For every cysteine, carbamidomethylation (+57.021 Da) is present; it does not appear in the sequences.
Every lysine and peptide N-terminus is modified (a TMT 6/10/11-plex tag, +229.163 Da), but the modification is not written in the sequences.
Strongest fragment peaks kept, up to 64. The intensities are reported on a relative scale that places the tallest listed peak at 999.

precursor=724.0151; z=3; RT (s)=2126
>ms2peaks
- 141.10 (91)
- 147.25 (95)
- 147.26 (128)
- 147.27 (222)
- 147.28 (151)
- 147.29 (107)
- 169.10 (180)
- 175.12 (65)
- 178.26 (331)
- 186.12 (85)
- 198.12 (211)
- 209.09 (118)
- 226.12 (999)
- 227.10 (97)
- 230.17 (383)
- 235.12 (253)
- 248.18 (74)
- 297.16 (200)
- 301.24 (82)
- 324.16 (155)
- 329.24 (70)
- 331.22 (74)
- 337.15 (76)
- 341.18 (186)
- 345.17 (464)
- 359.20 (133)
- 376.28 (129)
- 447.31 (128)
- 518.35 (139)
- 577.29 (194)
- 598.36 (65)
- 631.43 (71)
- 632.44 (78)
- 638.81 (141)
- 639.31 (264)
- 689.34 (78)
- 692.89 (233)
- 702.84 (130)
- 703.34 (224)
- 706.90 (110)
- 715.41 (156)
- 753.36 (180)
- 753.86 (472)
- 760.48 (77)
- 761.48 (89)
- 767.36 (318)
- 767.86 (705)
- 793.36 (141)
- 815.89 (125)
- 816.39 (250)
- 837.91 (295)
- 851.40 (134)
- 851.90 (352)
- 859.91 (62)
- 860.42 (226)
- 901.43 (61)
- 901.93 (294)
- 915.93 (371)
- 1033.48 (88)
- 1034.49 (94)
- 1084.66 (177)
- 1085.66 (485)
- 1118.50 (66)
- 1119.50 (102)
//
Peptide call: TMDTDRTPEQEPAQPQP
Probability: 0.99
Close rivals: none
Theoretical neutral mass: 2169.0211 Da
Mass error: +1.1 ppm
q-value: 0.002
Protein's organism: Cricetulus griseus
Measured neutral mass: 2169.023 Da
Peptide ends: one end was not made by the enzyme
Residues the ladder does not order: M2-D3, T4-D5, R6-E9, P15-P17
Marked peaks:
226.12 → y2-H2O
227.10 → y2-NH3
230.17 → intact tag
324.16 → y3-NH3
331.22 → b1
341.18 → y3
577.29 → b3
638.81 → b9^2
689.34 → y12^2
702.84 → b10^2
767.36 → b11^2
793.36 → b5
815.89 → b12^2
851.40 → b13^2
1033.48 → b7-NH3
1034.49 → b7-NH3 M+1

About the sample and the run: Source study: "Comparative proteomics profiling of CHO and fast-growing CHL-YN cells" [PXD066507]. Sample origin: Cricetulus griseus. Recorded for this sample: tmt channels: CHO-K1-IgG cells, CHL-YN-IgG cells, lung tissue (triplicates); fraction: 23. Proteolysis: trypsin. Acquired on Orbitrap Fusion Lumos with HCD.